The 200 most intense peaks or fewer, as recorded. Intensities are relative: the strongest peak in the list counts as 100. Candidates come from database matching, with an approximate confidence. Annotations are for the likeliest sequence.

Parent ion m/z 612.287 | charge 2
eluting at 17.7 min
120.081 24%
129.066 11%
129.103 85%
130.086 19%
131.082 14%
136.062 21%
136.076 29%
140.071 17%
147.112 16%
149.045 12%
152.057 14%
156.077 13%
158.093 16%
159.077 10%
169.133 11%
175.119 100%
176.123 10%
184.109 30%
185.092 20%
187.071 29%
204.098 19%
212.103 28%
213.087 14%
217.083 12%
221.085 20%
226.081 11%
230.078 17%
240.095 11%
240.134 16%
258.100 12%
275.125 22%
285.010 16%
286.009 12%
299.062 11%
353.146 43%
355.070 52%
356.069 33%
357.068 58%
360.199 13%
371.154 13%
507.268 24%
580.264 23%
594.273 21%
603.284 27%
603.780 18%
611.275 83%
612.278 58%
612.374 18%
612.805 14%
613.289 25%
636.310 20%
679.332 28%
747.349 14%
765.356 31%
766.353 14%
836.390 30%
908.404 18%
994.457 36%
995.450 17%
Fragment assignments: {"175.119": "y1 +R", "360.199": "y3 +AN", "507.268": "y4 +F", "636.310": "y5 +E", "765.356": "y6 +E", "836.390": "y7 +A", "994.457": "y9 +GT", "158.093": "y1-NH3", "747.349": "y6-H2O", "212.103": "b2-H2O", "213.087": "b2-NH3", "371.154": "b4-NH3", "603.284": "prec-H2O(2+)", "120.081": "imm(F)", "176.123": "y1 isotope", "766.353": "y6 isotope"}
Call: QTGTAEEFANR
Probability: 0.99
Modified residues: none
Formula: C50H78N16O20
Calculated mass: 1222.5578 Da
Intensity explained: 29%
Backbone bonds with an ion: 7 of 10
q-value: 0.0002
Source protein: NADPH--cytochrome P450 reductase (Por, P37040)
Residues: 87-97
Species: Mus musculus
Neutral mass: 1222.559 Da
Peptide ends: one end was not made by the enzyme
Residues whose order the peaks leave open: Q1-T2, G3-T4, A9-N10

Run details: The sample under study is from Mus musculus. The sample: material: kidney mitochondrial membranes; genotype: wild type; health: healthy; time: age 4-5 weeks. Peptides were produced with trypsin as the protease. The peptide ions were fragmented by HCD; the mass spectrometer was Q Exactive HF.